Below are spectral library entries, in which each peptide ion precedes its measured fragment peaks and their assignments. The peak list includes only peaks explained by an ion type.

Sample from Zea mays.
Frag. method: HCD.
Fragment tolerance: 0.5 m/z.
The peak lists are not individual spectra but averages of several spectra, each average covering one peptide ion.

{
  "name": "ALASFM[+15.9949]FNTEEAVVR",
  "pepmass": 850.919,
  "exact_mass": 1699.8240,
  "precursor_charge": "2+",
  "mzs": [343.16, 573.28, 597.51, 702.30, 803.38, 900.40, 917.44, 918.39, 1064.47, 1065.46, 1211.52, 1445.68],
  "intensities": [15, 28, 13, 27, 38, 18, 62, 19, 100, 38, 46, 15],
  "ann": ["b_4", "y_5", "y_10-H2O(2+)", "y_6", "y_7", "y_8-NH3", "y_8", "y_8 13C", "y_9", "y_9 13C", "y_10", "y_12"]
}
How sure: 99%

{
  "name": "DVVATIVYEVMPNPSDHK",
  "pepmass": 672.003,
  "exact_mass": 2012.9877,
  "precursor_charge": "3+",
  "mzs": [130.12, 147.15, 215.09, 367.28, 385.29, 399.29, 583.38, 658.66, 698.48, 708.58, 794.45, 795.46, 907.54, 925.47, 926.51, 1024.55, 1153.58, 1154.57, 1316.64, 1415.78, 1416.79],
  "intensities": [10, 10, 69, 13, 21, 7, 39, 8, 8, 10, 100, 30, 8, 47, 16, 27, 22, 9, 41, 16, 8],
  "ann": ["y_1-NH3", "y_1", "b_2", "b_4-H2O", "b_4", "y_3", "y_5", "y_11(2+)", "b_7", "y_12(2+)", "y_7", "y_7 13C", "y_8-H2O", "y_8", "y_8 13C", "y_9", "y_10", "y_10 13C", "y_11", "y_12", "y_12 13C"]
}
How sure: 99%